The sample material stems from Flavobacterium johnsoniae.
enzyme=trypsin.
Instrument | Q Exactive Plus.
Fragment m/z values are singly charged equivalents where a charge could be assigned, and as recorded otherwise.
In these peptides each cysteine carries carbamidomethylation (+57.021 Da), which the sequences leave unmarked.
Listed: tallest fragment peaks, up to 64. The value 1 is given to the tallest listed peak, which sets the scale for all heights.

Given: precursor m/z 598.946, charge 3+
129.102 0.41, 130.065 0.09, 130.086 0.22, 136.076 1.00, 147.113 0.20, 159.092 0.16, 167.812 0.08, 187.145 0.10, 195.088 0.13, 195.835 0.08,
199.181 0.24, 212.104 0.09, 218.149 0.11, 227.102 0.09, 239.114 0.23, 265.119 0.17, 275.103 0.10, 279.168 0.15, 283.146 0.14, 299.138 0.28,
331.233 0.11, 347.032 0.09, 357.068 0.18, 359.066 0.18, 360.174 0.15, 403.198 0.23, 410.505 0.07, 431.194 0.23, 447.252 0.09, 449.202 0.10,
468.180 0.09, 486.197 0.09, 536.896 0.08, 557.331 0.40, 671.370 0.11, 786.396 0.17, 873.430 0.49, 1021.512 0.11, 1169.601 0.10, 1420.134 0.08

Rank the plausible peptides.
EYGVYYFSDNPEIAK (0.99)

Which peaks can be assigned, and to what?
129.102 (y1-H2O+), 130.086 (y1-NH3+), 136.076 (imm Y), 147.113 (y1+), 212.104 (int. NP), 218.149 (y2+), 227.102 (int. PE), 265.119 (a2+), 275.103 (b2-H2O+), 279.168 (y5++), 331.233 (y3+), 431.194 (b4-H2O+), 449.202 (b4+), 557.331 (y5+), 671.370 (y6+), 786.396 (y7+), 873.430 (y8+)

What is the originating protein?
GLPGLI family protein (BKM63_09715, A0A1J7CK30), residues 194 to 208; the same sequence is also encoded elsewhere (other genes: 1).

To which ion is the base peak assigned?
Peak m/z 136.076 -> imm Y: the immonium ion of tyrosine.